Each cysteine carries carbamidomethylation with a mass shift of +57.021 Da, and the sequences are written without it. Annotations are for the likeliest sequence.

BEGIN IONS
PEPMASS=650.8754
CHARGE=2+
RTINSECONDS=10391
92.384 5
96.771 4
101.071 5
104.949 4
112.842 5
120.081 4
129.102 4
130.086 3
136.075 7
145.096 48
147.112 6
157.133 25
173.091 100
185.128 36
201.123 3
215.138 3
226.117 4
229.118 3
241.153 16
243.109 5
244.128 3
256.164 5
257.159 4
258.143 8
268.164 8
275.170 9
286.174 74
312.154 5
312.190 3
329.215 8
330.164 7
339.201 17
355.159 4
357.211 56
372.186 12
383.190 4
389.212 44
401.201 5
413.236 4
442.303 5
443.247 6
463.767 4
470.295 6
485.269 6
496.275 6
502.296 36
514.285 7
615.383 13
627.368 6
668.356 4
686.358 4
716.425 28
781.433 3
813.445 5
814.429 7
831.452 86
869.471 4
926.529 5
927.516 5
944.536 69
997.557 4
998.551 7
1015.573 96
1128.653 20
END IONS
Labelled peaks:
y1 +K	147.112
y2 +Q	275.170
y3 +N	389.212
y4 +I	502.296
y5 +I	615.383
y6 +T	716.425
y7 +D	831.452
y8 +I	944.536
y9 +A	1015.573
y10 +I	1128.653
b2 +TA	173.091
b3 +I	286.174
b4 +A	357.211
b5 +I	470.295
y1-H2O	129.102
y1-NH3	130.086
y2-H2O	257.159
y2-NH3	258.143
y3-NH3	372.186
y4-NH3	485.269
y7-H2O	813.445
y7-NH3	814.429
y8-H2O	926.529
y8-NH3	927.516
y8-H2O^2	463.767
y9-H2O	997.557
y9-NH3	998.551
b3-H2O	268.164
b4-H2O	339.201
b7-H2O	668.356
b8-H2O	781.433
a2	145.096
a4	329.215
a5	442.303
int(AI-CO)	157.133
int(AI)	185.128
int(ID-CO)	201.123
int(TI)	215.138
int(ID)	229.118
int(NQ)	243.109
int(AIA)	256.164
int(IDT-H2O)	312.154
int(IDT)	330.164
int(AIDT)	401.201
int(IAID)	413.236
int(IDTI)	443.247
imm. Q	101.071
Candidate sequences:
- TAIAIDTIINQK	75%
- TAIAIDTILNQK	20%
I/L variants: identical fragment masses.
Measured neutral mass: 1299.736 Da

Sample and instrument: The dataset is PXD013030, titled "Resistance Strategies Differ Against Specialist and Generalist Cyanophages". Sample details: organism: Synechococcus; treatment: cyanophage infection. Digestion was done with trypsin. MS/MS on Q Exactive, fragmentation by HCD.